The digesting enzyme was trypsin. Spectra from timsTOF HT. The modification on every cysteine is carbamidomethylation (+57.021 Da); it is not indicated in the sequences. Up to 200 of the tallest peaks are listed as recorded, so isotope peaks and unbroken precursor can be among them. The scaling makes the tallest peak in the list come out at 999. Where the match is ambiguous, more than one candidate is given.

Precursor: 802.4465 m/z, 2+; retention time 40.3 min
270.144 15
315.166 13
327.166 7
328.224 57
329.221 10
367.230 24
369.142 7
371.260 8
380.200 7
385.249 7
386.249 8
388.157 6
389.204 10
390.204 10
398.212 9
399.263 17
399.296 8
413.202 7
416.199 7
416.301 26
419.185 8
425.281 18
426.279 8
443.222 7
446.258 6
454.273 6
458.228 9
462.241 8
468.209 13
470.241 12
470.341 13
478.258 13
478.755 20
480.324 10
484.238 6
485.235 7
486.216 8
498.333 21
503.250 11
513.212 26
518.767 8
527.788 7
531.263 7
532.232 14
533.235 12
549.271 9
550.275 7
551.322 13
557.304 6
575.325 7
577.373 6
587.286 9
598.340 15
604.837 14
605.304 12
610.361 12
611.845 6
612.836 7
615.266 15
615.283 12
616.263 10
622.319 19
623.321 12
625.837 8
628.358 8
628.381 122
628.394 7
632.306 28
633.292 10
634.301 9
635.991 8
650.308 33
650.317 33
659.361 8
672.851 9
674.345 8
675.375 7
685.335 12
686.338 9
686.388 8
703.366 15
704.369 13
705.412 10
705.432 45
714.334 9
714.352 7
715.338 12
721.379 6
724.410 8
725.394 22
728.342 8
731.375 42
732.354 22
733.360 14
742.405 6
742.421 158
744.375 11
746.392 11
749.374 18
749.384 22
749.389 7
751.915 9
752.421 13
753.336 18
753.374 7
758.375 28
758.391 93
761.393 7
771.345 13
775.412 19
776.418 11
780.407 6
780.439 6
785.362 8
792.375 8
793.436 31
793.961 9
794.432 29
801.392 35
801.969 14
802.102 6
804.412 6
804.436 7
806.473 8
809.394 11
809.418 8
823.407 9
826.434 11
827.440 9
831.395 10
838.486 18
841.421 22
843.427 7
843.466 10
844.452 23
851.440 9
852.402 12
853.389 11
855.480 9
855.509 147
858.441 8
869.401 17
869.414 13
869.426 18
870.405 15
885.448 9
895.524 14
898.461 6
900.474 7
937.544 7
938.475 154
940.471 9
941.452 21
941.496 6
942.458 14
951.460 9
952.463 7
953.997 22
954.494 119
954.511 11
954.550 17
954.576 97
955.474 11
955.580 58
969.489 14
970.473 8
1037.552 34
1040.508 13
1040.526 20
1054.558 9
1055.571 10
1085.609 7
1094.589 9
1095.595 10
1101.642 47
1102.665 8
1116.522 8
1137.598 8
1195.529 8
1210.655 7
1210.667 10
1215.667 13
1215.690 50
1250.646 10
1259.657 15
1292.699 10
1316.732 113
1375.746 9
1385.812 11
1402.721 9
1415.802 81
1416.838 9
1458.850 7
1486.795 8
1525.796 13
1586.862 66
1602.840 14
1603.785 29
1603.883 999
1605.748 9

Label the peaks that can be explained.
  416.301 y3
  628.381 y5
  742.421 y6
  855.509 y7
  954.576 y8
  1101.642 y9
  551.322 y9^2
  1215.690 y10
  1316.732 y11
  1415.802 y12
  751.915 y13^2
  389.204 b4
  503.250 b5
  650.317 b6
  749.384 b7
  672.851 b12^2
  610.361 y5-H2O
  724.410 y6-H2O
  725.394 y6-NH3
  838.486 y7-NH3
  937.544 y8-NH3
  270.144 b3-H2O
  485.235 b5-H2O
  486.216 b5-NH3
  632.306 b6-H2O
  633.292 b6-NH3
  731.375 b7-H2O
  732.354 b7-NH3
  844.452 b8-H2O
  622.319 a6
  793.436 parent-H2O^2
  1603.883 parent
  315.166 VTN internal
  623.321 a6 13C
  733.360 b7-NH3 13C
  752.421 y13^2 13C
  955.580 y8 13C

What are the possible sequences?
TSVTNFVLNPDRLK
ID confidence: secure, 99%